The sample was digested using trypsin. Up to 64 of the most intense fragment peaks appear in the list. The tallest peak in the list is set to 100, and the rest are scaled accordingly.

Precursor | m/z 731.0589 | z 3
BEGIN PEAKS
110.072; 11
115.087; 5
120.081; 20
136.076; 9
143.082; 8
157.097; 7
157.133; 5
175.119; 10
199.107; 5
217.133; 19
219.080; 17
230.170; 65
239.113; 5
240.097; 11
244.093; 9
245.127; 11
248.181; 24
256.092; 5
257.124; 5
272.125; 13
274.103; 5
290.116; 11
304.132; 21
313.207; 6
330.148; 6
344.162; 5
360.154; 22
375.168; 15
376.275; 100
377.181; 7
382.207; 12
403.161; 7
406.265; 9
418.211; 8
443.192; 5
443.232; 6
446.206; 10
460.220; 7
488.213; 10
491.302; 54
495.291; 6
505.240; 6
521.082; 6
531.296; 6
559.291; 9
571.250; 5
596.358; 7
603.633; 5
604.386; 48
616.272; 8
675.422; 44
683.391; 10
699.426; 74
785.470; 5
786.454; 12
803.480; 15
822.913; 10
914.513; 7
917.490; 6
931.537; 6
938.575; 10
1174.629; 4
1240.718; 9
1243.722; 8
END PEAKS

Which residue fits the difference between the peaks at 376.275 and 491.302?
It works out to 115.027, which fits aspartate (D) (residue mass 115.027).

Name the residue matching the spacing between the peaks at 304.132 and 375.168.
Gap of 71.036 observed, consistent with residue mass 71.037 for alanine (A).

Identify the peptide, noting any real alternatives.
GVM(+15.99)AALLTPFDQQQALDK(+229.16)
Conf.: confident, 99%
Alternative assignments: nothing close

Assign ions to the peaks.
{"376.275": "y1", "491.302": "y2", "604.386": "y3", "675.422": "y4", "803.480": "y5", "931.537": "y6", "1174.629": "y8", "157.097": "b2", "304.132": "b3", "375.168": "b4", "446.206": "b5", "559.291": "b6", "785.470": "y5-H2O", "786.454": "y5-NH3", "914.513": "y6-NH3", "382.207": "b5-CH4SO", "495.291": "b6-CH4SO", "418.211": "a5", "531.296": "a6", "115.087": "internal-AA-CO", "143.082": "internal-AA", "199.107": "internal-TP", "217.133": "internal-PF-CO", "219.080": "internal-M(+15.99)A", "244.093": "internal-DQ", "245.127": "internal-PF", "257.124": "internal-QQ", "290.116": "internal-M(+15.99)AA", "360.154": "internal-PFD", "488.213": "internal-PFDQ", "616.272": "internal-PFDQQ", "120.081": "immonium F", "230.170": "whole tag"}